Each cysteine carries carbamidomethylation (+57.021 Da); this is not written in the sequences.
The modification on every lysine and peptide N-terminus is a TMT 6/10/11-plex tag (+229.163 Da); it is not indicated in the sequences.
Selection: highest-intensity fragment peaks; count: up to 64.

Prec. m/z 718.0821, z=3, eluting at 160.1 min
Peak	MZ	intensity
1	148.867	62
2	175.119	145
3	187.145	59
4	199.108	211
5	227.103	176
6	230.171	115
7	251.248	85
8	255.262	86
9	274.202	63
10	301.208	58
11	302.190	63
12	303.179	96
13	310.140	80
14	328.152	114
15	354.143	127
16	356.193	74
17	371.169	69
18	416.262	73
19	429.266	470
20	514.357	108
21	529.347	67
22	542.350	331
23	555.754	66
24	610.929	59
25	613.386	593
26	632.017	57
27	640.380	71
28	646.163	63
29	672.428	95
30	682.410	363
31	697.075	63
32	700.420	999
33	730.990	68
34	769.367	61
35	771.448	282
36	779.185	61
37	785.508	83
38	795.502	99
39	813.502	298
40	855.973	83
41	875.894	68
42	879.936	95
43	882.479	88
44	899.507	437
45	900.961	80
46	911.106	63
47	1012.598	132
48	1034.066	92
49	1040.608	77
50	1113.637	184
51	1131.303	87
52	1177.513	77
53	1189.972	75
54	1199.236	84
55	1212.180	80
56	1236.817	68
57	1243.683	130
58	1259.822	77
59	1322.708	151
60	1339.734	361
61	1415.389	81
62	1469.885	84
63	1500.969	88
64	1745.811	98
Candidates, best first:
1. AQLASLPETLQNQLLQR: 99%
Modifications: only the fixed ones; Chemical formula: C91[13C]4H163N26[15N]O29; Share of listed intensity explained: 70%; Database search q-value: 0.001; Neutral mass: 2151.224 Da
Ions assigned: 175.12 (y1); 303.18 (y2); 416.26 (y3); 529.35 (y4); 771.45 (y6); 899.51 (y7); 1012.60 (y8); 1113.64 (y9); 1339.73 (y11); 301.21 (b1); 429.27 (b2); 542.35 (b3); 613.39 (b4); 700.42 (b5); 813.50 (b6); 640.38 (y5-NH3); 882.48 (y7-NH3); 1322.71 (y11-NH3); 682.41 (b5-H2O); 514.36 (a3); 672.43 (a5); 785.51 (a6); 199.11 (PE-CO internal); 227.10 (PE internal); 310.14 (PET-H2O internal); 328.15 (PET internal); 356.19 (LQN internal); 371.17 (QNQ internal); 230.17 (whole tag)

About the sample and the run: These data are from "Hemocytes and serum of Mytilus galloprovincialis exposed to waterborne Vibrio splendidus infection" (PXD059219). The sample material stems from Mytilus galloprovincialis. For digestion, trypsin was used. Instrument for these spectra: LTQ Orbitrap Elite.